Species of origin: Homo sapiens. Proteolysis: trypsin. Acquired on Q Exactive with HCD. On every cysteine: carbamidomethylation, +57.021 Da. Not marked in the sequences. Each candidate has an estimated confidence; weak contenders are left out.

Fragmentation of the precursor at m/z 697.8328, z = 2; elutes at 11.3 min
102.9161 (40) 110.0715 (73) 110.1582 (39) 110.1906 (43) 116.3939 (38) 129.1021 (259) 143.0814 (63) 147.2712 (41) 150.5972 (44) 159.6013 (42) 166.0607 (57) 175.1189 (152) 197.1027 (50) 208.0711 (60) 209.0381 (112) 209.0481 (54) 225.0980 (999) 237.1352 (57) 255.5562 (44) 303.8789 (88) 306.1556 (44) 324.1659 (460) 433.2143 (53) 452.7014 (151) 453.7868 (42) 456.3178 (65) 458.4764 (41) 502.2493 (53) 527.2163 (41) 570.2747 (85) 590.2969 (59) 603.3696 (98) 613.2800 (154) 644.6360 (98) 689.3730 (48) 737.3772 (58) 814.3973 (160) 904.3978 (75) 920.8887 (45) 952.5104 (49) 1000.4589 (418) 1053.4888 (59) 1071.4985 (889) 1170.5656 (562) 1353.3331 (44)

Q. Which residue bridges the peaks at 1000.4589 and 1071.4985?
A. They sit 71.0396 apart, and that matches alanine (A) (residue mass 71.0371).

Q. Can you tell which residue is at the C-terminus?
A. R, arginine.

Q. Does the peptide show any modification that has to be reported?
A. Modified: yes (deamidation on Q6).

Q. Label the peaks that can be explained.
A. 175.1189: y1 +R | 433.2143: y5 | 570.2747: y6 +H | 814.3973: y8 +ML | 1000.4589: y10 +GQ(deam) | 1071.4985: y11 +A | 1170.5656: y12 +V | 225.0980: b2 +SH | 324.1659: b3 +V | 1053.4888: y11-H2O | 306.1556: b3-H2O | 197.1027: a2 | 237.1352: internal HV | 110.0715: immonium H

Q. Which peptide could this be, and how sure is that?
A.
1. SHVAGQ(deam)MLHGGGSR [98%]

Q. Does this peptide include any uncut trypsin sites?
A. Missed sites: 0.

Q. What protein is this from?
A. Carnitine O-acetyltransferase (CRAT, P43155), residues 302 to 315.

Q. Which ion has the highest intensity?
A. The annotation at m/z 225.0980 is b2, which stands for the first 2 residues (SH), charge 1+.

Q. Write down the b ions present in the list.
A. b2 and b3.